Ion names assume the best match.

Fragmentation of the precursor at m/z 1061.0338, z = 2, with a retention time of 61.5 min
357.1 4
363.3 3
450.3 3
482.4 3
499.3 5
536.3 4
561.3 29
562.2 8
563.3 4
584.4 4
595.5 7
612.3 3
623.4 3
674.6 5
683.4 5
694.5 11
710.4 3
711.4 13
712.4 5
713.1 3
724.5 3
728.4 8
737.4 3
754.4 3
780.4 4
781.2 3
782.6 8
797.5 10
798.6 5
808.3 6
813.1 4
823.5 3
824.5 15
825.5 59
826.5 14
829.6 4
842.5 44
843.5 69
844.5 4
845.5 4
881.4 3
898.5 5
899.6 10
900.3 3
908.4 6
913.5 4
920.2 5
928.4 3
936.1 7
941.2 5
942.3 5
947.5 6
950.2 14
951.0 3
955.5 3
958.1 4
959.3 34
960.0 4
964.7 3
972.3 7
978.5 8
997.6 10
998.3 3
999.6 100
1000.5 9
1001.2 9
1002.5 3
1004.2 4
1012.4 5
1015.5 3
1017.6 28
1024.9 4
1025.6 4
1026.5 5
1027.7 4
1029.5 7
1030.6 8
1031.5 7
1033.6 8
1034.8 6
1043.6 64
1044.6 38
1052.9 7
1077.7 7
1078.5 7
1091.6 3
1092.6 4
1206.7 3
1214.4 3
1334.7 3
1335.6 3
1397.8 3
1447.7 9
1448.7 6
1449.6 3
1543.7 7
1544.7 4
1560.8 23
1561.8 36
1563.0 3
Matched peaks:
| m/z | ion |
|---|---|
| 363.3 | y3 |
| 561.3 | y5 |
| 978.5 | b8 |
| 1077.7 | b9 |
| 1206.7 | b10 |
| 1334.7 | b11 |
| 1447.7 | b12 |
| 1560.8 | b13 |
| 959.3 | b17++ |
| 898.5 | y8-NH3 |
| 1026.5 | y9-H2O |
| 450.3 | b4-H2O |
| 1543.7 | b13-NH3 |
| 950.2 | b17-H2O++ |
| 562.2 | y5 isotope |
| 1027.7 | y9-H2O isotope |
| 1335.6 | b11 isotope |
| 1448.7 | b12 isotope |
| 1544.7 | b13-NH3 isotope |
Call: KHTTC[+57.0215]NHVVEQLLPTSAW
Estimated confidence: very high
PTMs: carbamidomethylation on C5; Molecular formula: C93H145N27O28S; Calculated mass: 2120.0473 Da; Precursor error: +2.7 ppm; Intensity explained: 18%; Species: Homo sapiens; Precursor neutral mass: 2120.053 Da; Specificity: one end was not made by the enzyme; Order not shown by the fragments: K1-V8, P14-T15, S16-A17

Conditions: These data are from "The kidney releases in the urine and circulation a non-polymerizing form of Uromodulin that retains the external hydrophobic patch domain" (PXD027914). Sample from Homo sapiens. The digest was prepared with chymotrypsin. Method used for fragmentation: CID. Fragments were measured at unit resolution, so match them within 0.5 m/z.